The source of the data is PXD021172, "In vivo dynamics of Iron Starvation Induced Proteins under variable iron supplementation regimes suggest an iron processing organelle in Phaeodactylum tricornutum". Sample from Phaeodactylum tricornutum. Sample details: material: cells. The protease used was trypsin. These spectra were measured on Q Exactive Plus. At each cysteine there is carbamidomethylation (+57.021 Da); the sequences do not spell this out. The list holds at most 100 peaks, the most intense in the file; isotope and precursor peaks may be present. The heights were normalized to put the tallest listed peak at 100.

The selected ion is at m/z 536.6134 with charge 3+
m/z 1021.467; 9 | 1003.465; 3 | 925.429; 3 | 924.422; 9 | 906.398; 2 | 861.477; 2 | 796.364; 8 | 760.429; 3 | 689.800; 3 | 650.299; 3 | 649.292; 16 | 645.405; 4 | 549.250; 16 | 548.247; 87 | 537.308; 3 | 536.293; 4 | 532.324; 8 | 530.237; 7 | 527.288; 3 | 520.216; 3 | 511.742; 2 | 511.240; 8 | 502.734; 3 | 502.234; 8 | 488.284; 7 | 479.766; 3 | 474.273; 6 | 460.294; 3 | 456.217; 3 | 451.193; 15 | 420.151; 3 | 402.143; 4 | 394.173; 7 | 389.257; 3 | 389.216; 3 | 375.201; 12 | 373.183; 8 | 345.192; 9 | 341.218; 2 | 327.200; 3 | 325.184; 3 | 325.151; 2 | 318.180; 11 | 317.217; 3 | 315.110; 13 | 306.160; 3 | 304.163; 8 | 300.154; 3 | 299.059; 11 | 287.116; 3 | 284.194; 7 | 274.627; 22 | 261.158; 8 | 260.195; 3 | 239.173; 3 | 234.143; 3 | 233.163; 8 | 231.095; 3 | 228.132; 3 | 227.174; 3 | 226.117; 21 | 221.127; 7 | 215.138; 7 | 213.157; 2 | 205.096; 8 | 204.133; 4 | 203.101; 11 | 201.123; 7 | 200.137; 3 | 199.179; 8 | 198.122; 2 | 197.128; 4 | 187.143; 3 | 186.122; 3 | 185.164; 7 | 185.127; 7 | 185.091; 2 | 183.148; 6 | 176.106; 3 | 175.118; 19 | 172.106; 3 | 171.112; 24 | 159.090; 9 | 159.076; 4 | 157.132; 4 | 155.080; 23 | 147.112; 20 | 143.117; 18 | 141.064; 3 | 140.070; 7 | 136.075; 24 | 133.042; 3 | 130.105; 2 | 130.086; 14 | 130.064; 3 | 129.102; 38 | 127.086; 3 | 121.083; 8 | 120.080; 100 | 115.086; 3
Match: VAIFGVPGAFTPGCSK (prob. 99%)
Mods: only the fixed ones; Chemical formula: C74H114N18O20S; Error: +0.4 ppm; Bonds covered: 12 of 15; Source protein: Redoxin domain-containing protein (PTTT1_LOCUS50201, A0A8J9X9T1); Location: 81-96; Protein's organism: Phaeodactylum tricornutum; Observed mass: 1606.818 Da; Order not shown by the fragments: V1-A2, F4-G5, G8-A9
Ions assigned:
  120.080 imm. F
  548.247 y5
  129.102 y1-H2O
  171.112 b2
  155.080 PG internal
  274.627 y5^2
  226.117 PGA internal
  147.112 y1
  143.117 a2
  649.292 y6
  549.250 y5+i
  451.193 y4
  130.086 y1-NH3
  315.110 PGC internal
  318.180 IFG internal
  924.422 y9
  1021.467 y10
  233.163 IF-CO internal
  261.158 IF internal
  373.183 PGAF internal
  796.364 y7
  511.240 y10^2
  121.083 imm. F+i
  304.163 FGV internal
  205.096 FG internal
  502.234 y10-H2O^2
  530.237 y5-H2O
  394.173 y3
  488.284 b5
  284.194 b3
  185.127 AI internal
  157.132 AI-CO internal
  402.143 PGCS internal
  197.128 VP internal
  127.086 PG-CO internal
  502.734 y10-H2O^2+i
  389.216 AIFG internal
  133.042 imm. C(cam)
  325.184 VPGA internal
  234.143 y2
  925.429 y9+i
  650.299 y6+i
  1003.465 y10-H2O
  906.398 y9-H2O
  325.151 y6^2
  130.105 y1-H2O+i
  511.742 y10^2+i
Further peaks fit a co-eluting peptide: LPTDLPLFR, 2+, precursor 536.31. Ions: y1 175.118, y4 532.324, y5 645.405, y6 760.429, y7 861.477